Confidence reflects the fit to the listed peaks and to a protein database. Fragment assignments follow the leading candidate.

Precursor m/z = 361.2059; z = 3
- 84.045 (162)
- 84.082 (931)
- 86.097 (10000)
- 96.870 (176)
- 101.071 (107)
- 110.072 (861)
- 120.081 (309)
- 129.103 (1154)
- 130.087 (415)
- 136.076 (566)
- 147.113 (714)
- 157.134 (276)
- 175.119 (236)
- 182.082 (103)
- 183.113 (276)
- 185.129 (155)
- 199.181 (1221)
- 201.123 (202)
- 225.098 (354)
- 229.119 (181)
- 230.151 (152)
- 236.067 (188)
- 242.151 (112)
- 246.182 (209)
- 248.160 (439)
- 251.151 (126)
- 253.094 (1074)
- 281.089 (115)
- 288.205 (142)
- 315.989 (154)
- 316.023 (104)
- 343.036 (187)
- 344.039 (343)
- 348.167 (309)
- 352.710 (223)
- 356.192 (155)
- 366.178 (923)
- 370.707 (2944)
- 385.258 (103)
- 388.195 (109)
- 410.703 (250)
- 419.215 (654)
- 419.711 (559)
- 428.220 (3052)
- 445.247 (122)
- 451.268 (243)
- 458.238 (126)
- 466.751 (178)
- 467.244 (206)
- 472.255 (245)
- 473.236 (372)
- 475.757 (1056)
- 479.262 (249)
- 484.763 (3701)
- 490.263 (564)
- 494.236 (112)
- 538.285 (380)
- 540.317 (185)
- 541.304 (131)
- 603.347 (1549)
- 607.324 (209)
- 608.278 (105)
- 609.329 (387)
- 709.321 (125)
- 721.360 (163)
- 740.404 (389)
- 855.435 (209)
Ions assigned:
147.11 → y1+ +K
248.16 → y2+ +T
490.26 → y4+ +QN
603.35 → y5+ +L
740.40 → y6+ +H
370.71 → y6++
855.44 → y7+ +D
428.22 → y7++
484.76 → y8++ +L
479.26 → b4+
129.10 → y1-H2O+
130.09 → y1-NH3+
230.15 → y2-H2O+
472.26 → y4-H2O+
473.24 → y4-NH3+
419.22 → y7-H2O++
419.71 → y7-NH3++
475.76 → y8-H2O++
199.18 → a2+
451.27 → a4+
541.30 → precursor++
201.12 → internal-LD-CO
225.10 → internal-DH-CO
229.12 → internal-LD
242.15 → internal-LQ
251.15 → internal-HL
253.09 → internal-DH
356.19 → internal-LQN
366.18 → internal-LDH
494.24 → internal-DHLQ
84.05 → immonium Q-NH3
84.08 → immonium K-NH3
86.10 → immonium L/I
101.07 → immonium Q
110.07 → immonium H
Sequence: LLDHLQNTK (0.99)
Modified residues: none
Monoisotopic mass: 1080.5928 Da
Precursor error: +2.9 ppm
Bond coverage: 7 of 8
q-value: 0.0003
Protein: ATP-dependent RNA helicase HAS1 (HAS1, Q03532)
Residues: 175-183
Taxon: Saccharomyces cerevisiae
Order not shown by the fragments: Q6-N7

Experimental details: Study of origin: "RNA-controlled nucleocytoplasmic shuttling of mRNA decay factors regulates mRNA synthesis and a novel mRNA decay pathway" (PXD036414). Derived from Saccharomyces cerevisiae. FLAG-tagged Xrn1 interactome affinity purified from yeast, separated by SDS-PAGE, in-gel trypsin digestion, LC-MS/MS on Q Exactive. The digesting enzyme was trypsin. Mass spectrometer Q Exactive, fragmentation HCD.